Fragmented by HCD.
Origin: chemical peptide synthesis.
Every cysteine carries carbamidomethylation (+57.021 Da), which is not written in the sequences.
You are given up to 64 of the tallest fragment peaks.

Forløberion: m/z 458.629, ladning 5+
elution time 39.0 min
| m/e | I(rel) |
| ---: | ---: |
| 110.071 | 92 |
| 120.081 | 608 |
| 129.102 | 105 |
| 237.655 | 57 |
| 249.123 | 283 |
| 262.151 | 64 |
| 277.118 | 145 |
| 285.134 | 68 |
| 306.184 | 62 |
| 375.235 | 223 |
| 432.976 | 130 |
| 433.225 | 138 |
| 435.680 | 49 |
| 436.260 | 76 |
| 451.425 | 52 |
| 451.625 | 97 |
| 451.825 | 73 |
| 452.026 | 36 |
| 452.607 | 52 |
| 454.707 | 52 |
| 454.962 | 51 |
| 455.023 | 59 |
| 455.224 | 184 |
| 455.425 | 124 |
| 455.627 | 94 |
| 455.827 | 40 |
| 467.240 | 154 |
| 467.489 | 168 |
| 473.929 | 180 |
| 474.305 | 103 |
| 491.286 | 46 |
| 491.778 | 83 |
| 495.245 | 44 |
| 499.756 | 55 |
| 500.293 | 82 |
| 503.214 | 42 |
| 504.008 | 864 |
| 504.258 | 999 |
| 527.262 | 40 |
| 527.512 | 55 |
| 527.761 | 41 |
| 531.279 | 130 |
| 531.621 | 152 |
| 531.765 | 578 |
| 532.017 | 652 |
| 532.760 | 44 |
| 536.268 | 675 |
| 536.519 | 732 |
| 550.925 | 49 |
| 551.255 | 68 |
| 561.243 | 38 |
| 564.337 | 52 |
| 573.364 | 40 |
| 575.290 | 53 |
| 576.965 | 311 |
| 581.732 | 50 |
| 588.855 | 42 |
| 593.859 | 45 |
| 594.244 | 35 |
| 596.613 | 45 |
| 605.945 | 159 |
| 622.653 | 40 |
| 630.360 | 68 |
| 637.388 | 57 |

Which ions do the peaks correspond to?
y2 +SR (262.151); y3 +L (375.235); y4 +V (474.305); y4 2+ (237.655); y5 2+ +H (306.184); y7 2+ +FL (436.260); y8 2+ +Q (500.293); y9 2+ +K (564.337); y11 3+ +YE (473.929); y13 3+ +GD (531.279); y14 3+ +H (576.965); y15 3+ +H (622.653); b2 +FE (277.118); b4 +FH (561.243); b7 2+ +HGD (435.680); b9 2+ +YE (581.732); b14 3+ (605.945); y8-H2O 2+ (491.286); y8-NH3 2+ (491.778); a2 (249.123); p-H2O 5+ (455.023); p-NH3 5+ (455.224); H immonium (110.071); F immonium (120.081); p-NH3 5+ 13C (455.425); p-NH3 5+ 13C2 (455.627); p-NH3 5+ 13C3 (455.827)

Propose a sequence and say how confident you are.
FEFHHGDYEKQFLHVLSR, 99%